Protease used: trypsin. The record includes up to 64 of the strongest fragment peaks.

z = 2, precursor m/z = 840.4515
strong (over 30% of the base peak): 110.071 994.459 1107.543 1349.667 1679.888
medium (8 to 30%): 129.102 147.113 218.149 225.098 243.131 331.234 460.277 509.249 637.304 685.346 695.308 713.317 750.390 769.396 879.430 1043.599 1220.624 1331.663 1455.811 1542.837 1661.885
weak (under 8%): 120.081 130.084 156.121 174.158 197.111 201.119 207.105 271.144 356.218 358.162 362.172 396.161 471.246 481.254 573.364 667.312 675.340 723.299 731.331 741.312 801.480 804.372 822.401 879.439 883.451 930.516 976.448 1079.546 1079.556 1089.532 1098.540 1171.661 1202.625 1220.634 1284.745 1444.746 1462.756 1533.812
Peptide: HSGNLQLEDIIEIAK - very high, 99%
Precursor mass error: -0.3 ppm
Share of listed intensity explained: 77%
Backbone bonds with an ion: 13 of 14
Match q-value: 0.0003
Precursor neutral mass: 1678.888 Da
Peak annotations:
  110.071 immonium H
  129.102 y1-H2O
  130.084 y1-NH3
  147.113 y1
  218.149 y2
  225.098 b2
  331.234 y3
  356.218 int. IIE
  358.162 int. LED
  396.161 b4
  460.277 y4
  471.246 int. LEDI
  481.254 a5
  509.249 b5
  573.364 y5
  637.304 b6
  675.340 b12²⁺
  750.390 b7
  801.480 y7
  879.430 b8
  930.516 y8
  976.448 b9-H2O
  994.459 b9
  1043.599 y9
  1079.546 a10
  1089.532 b10-H2O
  1107.543 b10
  1171.661 y10
  1202.625 b11-H2O
  1220.624 b11
  1284.745 y11
  1331.663 b12-H2O
  1349.667 b12
  1444.746 b13-H2O
  1455.811 y13
  1462.756 b13
  1533.812 b14
  1542.837 y14
  1679.888 parent